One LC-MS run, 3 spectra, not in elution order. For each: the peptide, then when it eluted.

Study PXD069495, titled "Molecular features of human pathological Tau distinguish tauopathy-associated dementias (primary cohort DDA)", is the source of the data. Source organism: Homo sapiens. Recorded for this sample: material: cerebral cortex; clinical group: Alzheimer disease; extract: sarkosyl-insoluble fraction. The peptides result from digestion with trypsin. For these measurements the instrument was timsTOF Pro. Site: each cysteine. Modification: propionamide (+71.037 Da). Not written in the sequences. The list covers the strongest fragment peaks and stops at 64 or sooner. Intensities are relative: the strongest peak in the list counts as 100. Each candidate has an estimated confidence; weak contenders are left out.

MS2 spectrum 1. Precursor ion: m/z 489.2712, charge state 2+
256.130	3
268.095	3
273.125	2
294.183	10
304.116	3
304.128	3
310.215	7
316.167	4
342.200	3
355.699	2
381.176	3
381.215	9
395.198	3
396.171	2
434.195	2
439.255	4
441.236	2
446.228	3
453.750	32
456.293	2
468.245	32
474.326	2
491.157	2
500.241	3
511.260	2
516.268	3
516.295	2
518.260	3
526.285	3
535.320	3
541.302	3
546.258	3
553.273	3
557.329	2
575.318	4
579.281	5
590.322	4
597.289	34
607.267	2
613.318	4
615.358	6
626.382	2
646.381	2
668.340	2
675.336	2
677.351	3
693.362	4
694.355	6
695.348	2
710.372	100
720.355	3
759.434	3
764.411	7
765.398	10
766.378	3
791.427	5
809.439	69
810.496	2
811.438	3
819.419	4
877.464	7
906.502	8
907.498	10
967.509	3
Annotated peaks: y2 +FK (294.183) | y3 +S (381.215) | y4 +S (468.245) | y5 +E (597.289) | y6 +L (710.372) | y7 +V (809.439) | y8 +P (906.502) | y8^2+ (453.750) | y5-18 (579.281) | y7-18 (791.427) | ESS internal (304.116) | PVL internal (310.215) | VLE internal (342.200) | PVLE internal (439.255) | PVLES internal (526.285) | PVLESS internal (613.318)
Best hit: APVLESSFK
Confidence in the match: 99%
Elution time: 35.5 minutes

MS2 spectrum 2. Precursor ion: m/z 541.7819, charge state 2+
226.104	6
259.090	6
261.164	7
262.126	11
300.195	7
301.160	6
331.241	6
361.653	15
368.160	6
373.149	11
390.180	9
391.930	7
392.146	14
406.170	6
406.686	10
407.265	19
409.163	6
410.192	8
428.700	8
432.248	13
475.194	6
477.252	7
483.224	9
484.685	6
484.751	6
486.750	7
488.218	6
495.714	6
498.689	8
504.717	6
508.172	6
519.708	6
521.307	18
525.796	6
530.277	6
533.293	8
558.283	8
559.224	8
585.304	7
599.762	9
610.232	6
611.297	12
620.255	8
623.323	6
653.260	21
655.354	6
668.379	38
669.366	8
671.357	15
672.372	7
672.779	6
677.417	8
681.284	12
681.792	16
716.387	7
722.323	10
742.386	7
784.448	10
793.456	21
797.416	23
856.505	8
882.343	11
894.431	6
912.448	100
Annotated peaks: y3 +FIK (407.265) | y4 +N (521.307) | y5 +F (668.379) | y6 +E (797.416) | y7 +D (912.448) | y7-18 (894.431) | DEF internal (392.146)
Best hit: GLDEFNFIK
Confidence in the match: 99%
Elution time: 69.2 minutes

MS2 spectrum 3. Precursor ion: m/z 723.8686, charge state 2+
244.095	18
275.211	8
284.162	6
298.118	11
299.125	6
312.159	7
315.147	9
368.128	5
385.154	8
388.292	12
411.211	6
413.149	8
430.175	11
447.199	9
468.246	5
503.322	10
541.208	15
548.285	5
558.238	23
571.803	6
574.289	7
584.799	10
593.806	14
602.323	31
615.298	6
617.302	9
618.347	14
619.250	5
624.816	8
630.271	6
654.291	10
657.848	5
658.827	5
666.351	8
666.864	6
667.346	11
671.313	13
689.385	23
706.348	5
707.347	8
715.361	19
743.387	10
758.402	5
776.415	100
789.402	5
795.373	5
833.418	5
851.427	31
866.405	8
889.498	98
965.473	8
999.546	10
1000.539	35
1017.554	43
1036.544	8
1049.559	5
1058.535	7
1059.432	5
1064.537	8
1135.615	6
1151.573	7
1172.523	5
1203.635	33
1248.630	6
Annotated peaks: y2 +KK (275.211) | y3 +L (388.292) | y4 +D (503.322) | y5 +D (618.347) | y6 +A (689.385) | y7 +S (776.415) | y8 +L (889.498) | y9 +Q (1017.554) | y10 +W (1203.635) | y10^2+ (602.323) | y11^2+ +Q (666.351) | b2 +N[Deamidated]Q (244.095) | b3 +W (430.175) | b4 +Q (558.238) | b5 +L (671.313) | b9 (1059.432) | b10 +L (1172.523) | y7-18 (758.402) | y9-18 (999.546) | y9-17 (1000.539) | y10-17^2+ (593.806) | y11-17^2+ (657.848) | b3-17 (413.149) | b4-17 (541.208) | b5-17 (654.291) | prec-17^2+ (715.361) | QW internal (315.147)
Best hit: N[Deamidated]QWQLSADDLKK
Confidence in the match: 85%
Other candidates: NQ[Deamidated]WQLSADDLKK (10%)
Same sequence; the site is what is uncertain.
Elution time: 48.9 minutes